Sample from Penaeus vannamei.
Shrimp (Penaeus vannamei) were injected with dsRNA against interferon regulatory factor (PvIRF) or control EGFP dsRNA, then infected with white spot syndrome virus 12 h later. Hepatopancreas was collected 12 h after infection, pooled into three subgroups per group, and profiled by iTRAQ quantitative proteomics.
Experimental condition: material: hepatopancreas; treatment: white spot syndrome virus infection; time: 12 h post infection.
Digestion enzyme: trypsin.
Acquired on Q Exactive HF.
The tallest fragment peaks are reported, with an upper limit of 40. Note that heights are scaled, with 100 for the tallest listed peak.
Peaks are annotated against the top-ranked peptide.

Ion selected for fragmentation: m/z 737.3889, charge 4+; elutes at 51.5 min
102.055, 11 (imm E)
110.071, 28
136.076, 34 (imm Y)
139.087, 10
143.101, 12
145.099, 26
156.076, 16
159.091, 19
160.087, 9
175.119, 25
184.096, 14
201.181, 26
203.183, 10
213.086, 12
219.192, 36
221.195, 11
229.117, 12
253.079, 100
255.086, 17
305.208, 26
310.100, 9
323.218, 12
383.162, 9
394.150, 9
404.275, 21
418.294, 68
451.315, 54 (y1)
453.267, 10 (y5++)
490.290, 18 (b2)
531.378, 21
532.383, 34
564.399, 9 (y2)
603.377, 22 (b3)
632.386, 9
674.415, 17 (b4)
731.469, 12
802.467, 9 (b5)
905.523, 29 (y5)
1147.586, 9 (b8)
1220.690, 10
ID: (+304.21)-NALAQESEVELYNEFPDQ(+0.98)IK(+304.21)
ID confidence: 0.80
Alternative assignments: (+304.21)-NALAQESEVELYNEFPDQIK(+304.21) via the M+1 peak (0.05)